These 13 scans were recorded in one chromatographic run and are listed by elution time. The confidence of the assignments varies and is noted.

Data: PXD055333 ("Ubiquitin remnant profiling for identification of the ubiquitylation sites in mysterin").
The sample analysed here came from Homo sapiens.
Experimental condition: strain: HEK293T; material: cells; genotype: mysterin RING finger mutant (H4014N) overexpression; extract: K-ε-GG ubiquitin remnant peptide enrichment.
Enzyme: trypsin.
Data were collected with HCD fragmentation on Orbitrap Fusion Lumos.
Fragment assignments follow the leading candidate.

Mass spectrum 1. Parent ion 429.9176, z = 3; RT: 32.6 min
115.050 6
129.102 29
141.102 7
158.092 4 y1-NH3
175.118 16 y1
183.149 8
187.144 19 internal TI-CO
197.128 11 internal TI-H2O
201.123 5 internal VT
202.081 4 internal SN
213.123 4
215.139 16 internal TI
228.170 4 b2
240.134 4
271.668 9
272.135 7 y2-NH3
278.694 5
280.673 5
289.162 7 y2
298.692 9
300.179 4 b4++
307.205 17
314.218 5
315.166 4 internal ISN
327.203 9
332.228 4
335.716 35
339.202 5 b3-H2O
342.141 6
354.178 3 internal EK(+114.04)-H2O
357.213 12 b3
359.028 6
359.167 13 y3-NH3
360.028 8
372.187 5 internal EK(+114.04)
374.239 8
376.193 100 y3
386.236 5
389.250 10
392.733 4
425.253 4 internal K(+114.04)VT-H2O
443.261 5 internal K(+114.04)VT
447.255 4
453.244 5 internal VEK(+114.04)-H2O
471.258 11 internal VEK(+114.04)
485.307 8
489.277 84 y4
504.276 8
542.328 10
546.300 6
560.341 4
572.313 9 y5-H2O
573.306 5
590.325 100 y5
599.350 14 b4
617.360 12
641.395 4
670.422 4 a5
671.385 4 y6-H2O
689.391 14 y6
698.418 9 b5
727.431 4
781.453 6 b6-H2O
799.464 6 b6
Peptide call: KVEK(+114.04)VTISNR
Reliability: almost certain, 99%
Not ruled out: none
Elemental formula: C54H98N18O18
Monoisotopic mass: 1286.7306 Da
Order taken from the database: K1-V2

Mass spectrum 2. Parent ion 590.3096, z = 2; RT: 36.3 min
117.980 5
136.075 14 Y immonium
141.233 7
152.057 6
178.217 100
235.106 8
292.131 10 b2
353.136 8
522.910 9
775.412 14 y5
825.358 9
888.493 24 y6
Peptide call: YQLEK(+114.04)TQR
Reliability: highly likely, 90%
Not ruled out: none
Elemental formula: C50H82N16O17
Monoisotopic mass: 1178.6044 Da
Order taken from the database: Y1-Q2, E4-R8

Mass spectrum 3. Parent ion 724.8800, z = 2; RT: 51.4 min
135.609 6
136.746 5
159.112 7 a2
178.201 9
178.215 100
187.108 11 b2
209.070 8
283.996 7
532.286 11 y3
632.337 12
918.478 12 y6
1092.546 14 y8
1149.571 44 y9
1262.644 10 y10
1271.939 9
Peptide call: SVIGSSC(+57.02)LIK(+114.04)DR
Reliability: highly likely, 90%
Not ruled out: none
Elemental formula: C59H105N19O21S
Monoisotopic mass: 1447.7453 Da
Order taken from the database: S1-V2, C7-I9, K10-R12

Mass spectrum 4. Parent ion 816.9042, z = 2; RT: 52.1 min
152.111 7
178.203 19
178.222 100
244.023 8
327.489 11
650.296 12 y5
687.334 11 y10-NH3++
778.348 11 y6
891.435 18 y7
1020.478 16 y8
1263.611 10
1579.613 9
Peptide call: ELQK(+114.04)ELQEQMSR
Reliability: highly likely, 90%
Not ruled out: none
Elemental formula: C66H113N21O25S
Monoisotopic mass: 1631.7937 Da
Order taken from the database: E1-K4, E8-R12

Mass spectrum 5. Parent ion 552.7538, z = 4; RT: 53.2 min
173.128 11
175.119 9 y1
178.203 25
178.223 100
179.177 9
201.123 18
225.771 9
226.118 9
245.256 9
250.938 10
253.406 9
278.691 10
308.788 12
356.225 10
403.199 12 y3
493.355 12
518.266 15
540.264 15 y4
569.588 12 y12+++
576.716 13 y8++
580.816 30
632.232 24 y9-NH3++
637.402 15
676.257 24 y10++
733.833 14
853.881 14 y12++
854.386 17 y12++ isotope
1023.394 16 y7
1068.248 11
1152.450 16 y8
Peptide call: SSDLVK(+114.04)LAQEC(+57.02)C(+57.02)YHNNR
Reliability: highly likely, 90%
Not ruled out: none
Elemental formula: C89H142N30O32S2
Monoisotopic mass: 2206.9848 Da
Order taken from the database: S1-V5, K6-L7, A8-Q9, C11-Y13

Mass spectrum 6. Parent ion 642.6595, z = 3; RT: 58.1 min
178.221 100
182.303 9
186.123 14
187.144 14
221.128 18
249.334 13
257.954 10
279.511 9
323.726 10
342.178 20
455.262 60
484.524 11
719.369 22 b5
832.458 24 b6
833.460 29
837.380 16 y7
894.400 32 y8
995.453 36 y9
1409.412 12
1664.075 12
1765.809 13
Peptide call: LK(+114.04)ESFLVTGSQDC(+57.02)TVK
Reliability: highly likely, 90%
Not ruled out: none
Elemental formula: C82H136N22O29S
Monoisotopic mass: 1924.9564 Da
Order taken from the database: L1-F5, S10-K16

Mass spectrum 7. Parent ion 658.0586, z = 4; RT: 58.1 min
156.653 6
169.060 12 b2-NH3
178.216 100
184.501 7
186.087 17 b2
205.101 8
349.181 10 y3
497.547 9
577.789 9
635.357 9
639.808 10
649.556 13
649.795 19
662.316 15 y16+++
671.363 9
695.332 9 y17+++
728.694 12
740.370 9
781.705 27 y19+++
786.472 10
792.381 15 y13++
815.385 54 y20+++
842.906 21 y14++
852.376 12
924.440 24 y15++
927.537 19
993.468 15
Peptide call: GQTC(+57.02)VVHYTGMLEDGKK(+114.04)FDSSR
Reliability: about even, 50%
Not ruled out: GQTC(+57.02)VVHYTGMLEDGK(+114.04)KFDSSR (about even, 40%)
The fragments leave the site open.

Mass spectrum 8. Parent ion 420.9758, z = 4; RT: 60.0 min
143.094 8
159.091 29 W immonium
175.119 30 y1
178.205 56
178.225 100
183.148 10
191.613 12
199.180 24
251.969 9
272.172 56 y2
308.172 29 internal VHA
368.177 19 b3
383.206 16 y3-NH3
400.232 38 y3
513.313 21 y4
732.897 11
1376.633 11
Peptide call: MVHAIK(+114.04)MGWIQPR
Reliability: highly likely, 90%
Not ruled out: none
Elemental formula: C75H121N23O17S2
Monoisotopic mass: 1679.8752 Da
Order taken from the database: M1-H3, A4-W9

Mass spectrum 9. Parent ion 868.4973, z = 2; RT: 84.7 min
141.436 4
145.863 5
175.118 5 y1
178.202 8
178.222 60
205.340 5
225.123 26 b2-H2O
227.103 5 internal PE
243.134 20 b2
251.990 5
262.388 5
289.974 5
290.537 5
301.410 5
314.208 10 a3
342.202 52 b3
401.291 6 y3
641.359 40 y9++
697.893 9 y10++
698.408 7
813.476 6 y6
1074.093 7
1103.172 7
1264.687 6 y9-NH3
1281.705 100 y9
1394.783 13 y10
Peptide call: (+42.01)-SLVIPEK(+114.04)FQHILR
Reliability: almost certain, 99%
Not ruled out: none
Elemental formula: C80H130N22O21
Monoisotopic mass: 1734.9781 Da
Order taken from the database: S1-L2, P5-K7, F8-H10

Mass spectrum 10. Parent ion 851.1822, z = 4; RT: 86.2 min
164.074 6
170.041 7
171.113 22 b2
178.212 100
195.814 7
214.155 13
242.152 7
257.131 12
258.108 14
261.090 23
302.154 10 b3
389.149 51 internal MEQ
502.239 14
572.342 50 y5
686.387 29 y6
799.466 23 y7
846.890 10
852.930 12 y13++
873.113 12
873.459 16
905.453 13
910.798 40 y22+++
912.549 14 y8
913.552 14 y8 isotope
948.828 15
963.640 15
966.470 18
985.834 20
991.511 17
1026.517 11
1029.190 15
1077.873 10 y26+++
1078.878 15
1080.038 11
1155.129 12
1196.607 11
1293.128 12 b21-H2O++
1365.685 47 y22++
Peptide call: AVMEQIPEIQKDSLDQFDC(+57.02)K(+114.04)LLNPSLQK
Reliability: more likely than not, 75%
Not ruled out: AVMEQIPEIQK(+114.04)DSLDQFDC(+57.02)KLLNPSLQK (less likely, 15%)
The fragments leave the site open.

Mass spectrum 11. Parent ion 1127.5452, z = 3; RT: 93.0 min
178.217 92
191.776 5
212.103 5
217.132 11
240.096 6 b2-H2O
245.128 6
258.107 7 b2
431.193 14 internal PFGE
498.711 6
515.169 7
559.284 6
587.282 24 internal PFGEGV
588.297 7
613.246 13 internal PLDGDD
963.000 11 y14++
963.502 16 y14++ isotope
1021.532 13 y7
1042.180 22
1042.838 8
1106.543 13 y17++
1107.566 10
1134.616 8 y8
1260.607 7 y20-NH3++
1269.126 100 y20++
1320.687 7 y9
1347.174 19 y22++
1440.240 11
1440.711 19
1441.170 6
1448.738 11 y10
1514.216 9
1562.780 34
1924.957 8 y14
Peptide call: EQPFGEGVPLDGDDPEHIQWIFQK(+114.04)SLER
Reliability: highly likely, 90%
Not ruled out: none
Elemental formula: C151H222N40O49
Monoisotopic mass: 3379.6109 Da
Order taken from the database: E1-Q2, P3-E6, G7-V8, P9-D11, G12-D14, P15-I18, F22-R28

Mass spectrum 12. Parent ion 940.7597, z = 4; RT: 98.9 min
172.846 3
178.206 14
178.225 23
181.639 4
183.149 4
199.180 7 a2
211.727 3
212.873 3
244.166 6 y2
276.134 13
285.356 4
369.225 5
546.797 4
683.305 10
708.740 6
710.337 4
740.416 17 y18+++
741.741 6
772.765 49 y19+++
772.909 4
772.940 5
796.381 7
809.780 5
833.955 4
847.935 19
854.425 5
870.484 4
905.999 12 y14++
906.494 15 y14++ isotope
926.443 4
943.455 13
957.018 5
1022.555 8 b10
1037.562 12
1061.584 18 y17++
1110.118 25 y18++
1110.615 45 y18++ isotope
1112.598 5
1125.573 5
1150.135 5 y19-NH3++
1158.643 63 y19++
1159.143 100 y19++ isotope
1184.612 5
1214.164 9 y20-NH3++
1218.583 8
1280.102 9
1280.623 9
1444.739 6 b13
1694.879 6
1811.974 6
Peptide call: LLPIDGANDLFFQPPPLTPTSK(+114.04)VYTIRPYFPK
Reliability: about even, 50%
Not ruled out: LLPIDGANDLFFQPPPLTPTSKVYTIRPYFPK(+114.04) (less likely, 5%); other (about even, 45%)
The fragments leave the site open.

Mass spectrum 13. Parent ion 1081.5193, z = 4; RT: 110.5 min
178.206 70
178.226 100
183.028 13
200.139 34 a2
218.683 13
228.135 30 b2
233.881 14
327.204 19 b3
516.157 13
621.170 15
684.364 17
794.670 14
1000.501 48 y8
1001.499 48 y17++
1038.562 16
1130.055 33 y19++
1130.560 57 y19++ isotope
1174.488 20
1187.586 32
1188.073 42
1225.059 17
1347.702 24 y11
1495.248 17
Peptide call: NIVSDC(+57.02)SAFVK(+114.04)ATENTVNPC(+57.02)PDDTLISFLPLAHMFER
Reliability: about even, 60%
Not ruled out: other (about even, 40%)